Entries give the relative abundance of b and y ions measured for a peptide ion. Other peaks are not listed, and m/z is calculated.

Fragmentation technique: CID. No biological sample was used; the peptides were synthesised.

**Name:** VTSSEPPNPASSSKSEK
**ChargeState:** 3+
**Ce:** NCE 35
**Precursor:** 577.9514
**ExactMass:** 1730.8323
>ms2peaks
201.123 (50) "b2"
504.230 (130) "b5"
517.759 (20) "y10++"
566.286 (689) "y11++"
614.812 (999) "y12++"
679.333 (60) "y13++"
722.849 (90) "y14++"
728.849 (10) "b15++"
752.378 (20) "y7"
766.365 (430) "y15++"
816.889 (70) "y16++"

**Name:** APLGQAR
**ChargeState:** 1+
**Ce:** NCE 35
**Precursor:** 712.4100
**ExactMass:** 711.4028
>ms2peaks
246.156 (120) "y2"
282.181 (250) "b3"
339.203 (140) "b4"
374.215 (80) "y3"
431.236 (500) "y4"
467.261 (999) "b5"
538.298 (779) "b6"
544.320 (739) "y5"
641.373 (220) "y6"

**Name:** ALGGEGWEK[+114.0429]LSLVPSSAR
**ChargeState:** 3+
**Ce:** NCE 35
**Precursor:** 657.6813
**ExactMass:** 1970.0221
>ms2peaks
259.140 (40) "y5++"
308.674 (10) "y6++"
420.220 (20) "y4"
428.214 (30) "b5"
485.235 (20) "b6"
517.273 (999) "y5"
521.751 (10) "b9++"
578.293 (60) "b10++"
586.343 (20) "y10++"
616.341 (240) "y6"
621.809 (100) "b11++"
671.315 (140) "b7"
678.351 (180) "b12++"
727.886 (739) "b13++"
729.425 (110) "y7"
743.904 (10) "y12++"
772.415 (30) "y13++"
776.412 (10) "b14++"
800.357 (80) "b8"
816.457 (90) "y8"
863.444 (10) "b16++"
865.447 (10) "y15++"
893.958 (150) "y16++"
929.541 (10) "y9"
1042.495 (20) "b9"
1155.579 (30) "b10"
1454.764 (10) "b13"

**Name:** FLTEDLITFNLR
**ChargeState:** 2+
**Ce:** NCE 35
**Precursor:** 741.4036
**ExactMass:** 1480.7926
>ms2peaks
261.160 (50) "b2"
288.203 (40) "y2"
362.207 (40) "b3"
402.246 (190) "y3"
491.250 (30) "b4"
549.314 (400) "y4"
606.277 (100) "b5"
611.327 (140) "y10++"
650.362 (999) "y5"
667.869 (30) "y11++"
719.361 (200) "b6"
763.446 (519) "y6"
832.445 (300) "b7"
876.530 (180) "y7"
933.493 (140) "b8"
991.557 (230) "y8"
1080.561 (70) "b9"
1120.600 (120) "y9"
1194.604 (30) "b10"
1221.647 (340) "y10"
1307.688 (40) "b11"

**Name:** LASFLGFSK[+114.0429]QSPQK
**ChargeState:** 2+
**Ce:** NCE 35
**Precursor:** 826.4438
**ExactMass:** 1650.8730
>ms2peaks
272.160 (30) "b3"
275.171 (30) "y2"
372.224 (310) "y3"
419.229 (80) "b4"
458.746 (60) "y7++"
459.256 (370) "y4"
532.313 (130) "b5"
533.290 (40) "b9++"
560.791 (50) "y9++"
587.315 (180) "y5"
589.334 (50) "b6"
597.319 (30) "b10++"
617.333 (140) "y10++"
640.835 (80) "b11++"
689.362 (30) "b12++"
690.867 (370) "y11++"
734.383 (619) "y12++"
736.403 (100) "b7"
753.391 (130) "b13++"
769.902 (619) "y13++"
829.453 (20) "y6"
916.485 (609) "y7"
1063.553 (290) "y8"
1065.573 (140) "b9"
1120.575 (999) "y9"
1193.631 (270) "b10"
1233.659 (230) "y10"
1280.663 (230) "b11"
1377.716 (10) "b12"
1380.727 (30) "y11"
1467.759 (20) "y12"
1505.775 (40) "b13"

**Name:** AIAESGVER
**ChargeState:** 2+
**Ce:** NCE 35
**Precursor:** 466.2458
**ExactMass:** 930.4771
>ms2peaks
175.119 (90) "y1"
185.128 (290) "b2"
230.629 (60) "y4++"
256.166 (80) "b3"
304.162 (40) "y2"
374.185 (120) "y7++"
385.208 (110) "b4"
403.230 (30) "y3"
430.727 (40) "y8++"
460.251 (310) "y4"
472.240 (10) "b5"
529.262 (20) "b6"
547.283 (280) "y5"
628.330 (20) "b7"
676.326 (190) "y6"
747.363 (999) "y7"
757.373 (40) "b8"

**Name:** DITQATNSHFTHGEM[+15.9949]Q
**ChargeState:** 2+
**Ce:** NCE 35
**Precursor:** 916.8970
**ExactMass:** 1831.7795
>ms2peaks
294.112 (90) "y2"
330.166 (40) "b3"
423.154 (30) "y3"
458.225 (40) "b4"
480.176 (100) "y4"
484.725 (20) "b9++"
501.709 (20) "y8++"
529.262 (140) "b5"
602.246 (20) "y10++"
617.235 (280) "y5"
630.309 (60) "b6"
652.770 (30) "y11++"
677.313 (70) "b12++"
688.288 (100) "y12++"
705.823 (80) "b13++"
718.282 (240) "y6"
744.352 (80) "b7"
752.318 (200) "y13++"
770.345 (659) "b14++"
802.842 (719) "y14++"
831.384 (120) "b8"
843.862 (999) "b15++"
859.384 (739) "y15++"
865.351 (350) "y7"
968.443 (180) "b9"
1002.410 (250) "y8"
1089.442 (290) "y9"
1115.512 (260) "b10"
1203.485 (310) "y10"
1216.559 (310) "b11"
1304.532 (460) "y11"
1353.618 (450) "b12"
1375.570 (270) "y12"
1410.640 (70) "b13"
1503.628 (30) "y13"
1539.682 (230) "b14"
1604.676 (20) "y14"
1686.718 (10) "b15"

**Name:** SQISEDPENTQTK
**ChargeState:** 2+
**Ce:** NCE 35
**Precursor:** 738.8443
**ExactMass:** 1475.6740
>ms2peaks
216.098 (130) "b2"
248.160 (40) "y2"
329.182 (220) "b3"
376.219 (40) "y3"
416.214 (70) "b4"
477.267 (120) "y4"
545.257 (110) "b5"
574.757 (20) "y10++"
591.310 (80) "y5"
631.299 (440) "y11++"
660.284 (450) "b6"
695.328 (20) "y12++"
720.352 (50) "y6"
817.405 (999) "y7"
886.379 (50) "b8"
932.432 (679) "y8"
1000.422 (80) "b9"
1061.475 (280) "y9"
1101.469 (50) "b10"
1148.507 (869) "y10"
1229.528 (60) "b11"
1261.591 (390) "y11"
1330.576 (50) "b12"

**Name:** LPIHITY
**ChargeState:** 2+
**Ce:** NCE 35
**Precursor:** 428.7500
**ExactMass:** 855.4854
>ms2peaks
182.081 (999) "y1"
211.144 (80) "b2"
283.129 (370) "y2"
287.689 (20) "b5++"
323.682 (20) "y5++"
324.228 (150) "b3"
338.213 (310) "b6++"
372.208 (909) "y6++"
396.213 (100) "y3"
461.287 (140) "b4"
533.272 (40) "y4"
574.371 (330) "b5"
646.356 (220) "y5"
675.419 (949) "b6"
743.409 (420) "y6"

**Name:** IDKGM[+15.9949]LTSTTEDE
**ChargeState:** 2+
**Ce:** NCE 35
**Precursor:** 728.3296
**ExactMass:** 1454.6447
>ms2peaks
263.087 (119) "y2"
357.213 (30) "b3"
388.205 (15) "b7++"
392.130 (30) "y3"
482.244 (30) "b9++"
493.178 (89) "y4"
532.768 (30) "b10++"
561.270 (134) "b5"
594.225 (104) "y5"
597.290 (89) "b11++"
614.274 (45) "y11++"
654.803 (999) "b12++"
671.788 (30) "y12++"
674.354 (253) "b6"
681.257 (194) "y6"
775.402 (343) "b7"
782.305 (194) "y7"
862.434 (104) "b8"
895.389 (194) "y8"
963.482 (194) "b9"
1042.424 (60) "y9"
1064.529 (104) "b10"
1099.446 (60) "y10"
1193.572 (239) "b11"
1227.541 (30) "y11"
1308.599 (45) "b12"

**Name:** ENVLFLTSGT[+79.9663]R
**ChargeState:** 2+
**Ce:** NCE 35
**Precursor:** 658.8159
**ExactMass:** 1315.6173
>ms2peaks
244.093 (280) "b2"
343.161 (140) "b3"
356.133 (30) "y2"
357.663 (50) "y6++"
413.154 (200) "y3"
431.197 (50) "y7++"
456.245 (110) "b4"
487.739 (60) "y8++"
500.186 (400) "y4"
537.273 (120) "y9++"
594.295 (130) "y10++"
601.234 (999) "y5"
603.314 (260) "b5"
714.318 (500) "y6"
716.398 (140) "b6"
817.445 (100) "b7"
861.387 (440) "y7"
904.477 (50) "b8"
961.499 (50) "b9"
974.471 (210) "y8"
1073.539 (130) "y9"
1142.513 (40) "b10"

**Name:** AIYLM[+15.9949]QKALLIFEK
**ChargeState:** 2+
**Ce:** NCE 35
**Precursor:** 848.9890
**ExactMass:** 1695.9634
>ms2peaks
276.155 (111) "y2"
348.192 (166) "b3"
423.224 (555) "y3"
461.276 (55) "b4"
524.797 (55) "b9++"
536.308 (278) "y4"
581.339 (166) "b10++"
608.311 (55) "b5"
618.855 (55) "y10++"
649.392 (278) "y5"
675.397 (278) "y11++"
736.370 (166) "b6"
756.928 (999) "y12++"
762.476 (222) "y6"
813.470 (111) "y13++"
833.513 (444) "y7"
864.465 (55) "b7"
935.502 (111) "b8"
961.608 (222) "y8"
1048.586 (222) "b9"
1089.667 (222) "y9"
1161.670 (278) "b10"
1236.702 (222) "y10"
1274.754 (389) "b11"
1349.786 (55) "y11"
1421.823 (111) "b12"
1550.865 (55) "b13"

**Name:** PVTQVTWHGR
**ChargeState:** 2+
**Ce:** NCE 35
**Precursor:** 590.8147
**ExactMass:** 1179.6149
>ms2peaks
175.119 (14) "y1"
197.128 (100) "b2"
232.140 (128) "y2"
298.176 (100) "b3"
369.199 (342) "y3"
426.235 (185) "b4"
442.230 (14) "y7++"
475.248 (14) "b8++"
492.754 (999) "y8++"
525.303 (357) "b5"
542.288 (185) "y9++"
555.279 (385) "y4"
626.351 (100) "b6"
656.326 (885) "y5"
755.395 (528) "y6"
812.430 (43) "b7"
883.453 (214) "y7"
949.489 (200) "b8"
984.501 (728) "y8"
1006.510 (43) "b9"
1083.569 (14) "y9"

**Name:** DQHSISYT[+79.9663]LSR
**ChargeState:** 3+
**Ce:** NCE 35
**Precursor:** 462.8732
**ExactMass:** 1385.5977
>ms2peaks
175.119 (90) "y1"
234.596 (30) "b4++"
244.093 (160) "b2"
262.151 (999) "y2"
278.628 (50) "y4++"
291.138 (40) "b5++"
334.654 (140) "b6++"
360.160 (629) "y5++"
375.235 (440) "y3"
381.152 (90) "b3"
403.676 (839) "y6++"
416.185 (270) "b7++"
468.184 (30) "b4"
503.734 (30) "y8++"
506.692 (90) "b8++"
556.249 (350) "y4"
563.234 (400) "b9++"
572.263 (170) "y9++"
581.268 (320) "b5"
606.750 (30) "b10++"
636.293 (50) "y10++"
668.300 (250) "b6"
719.312 (140) "y5"
806.344 (140) "y6"
831.363 (70) "b7"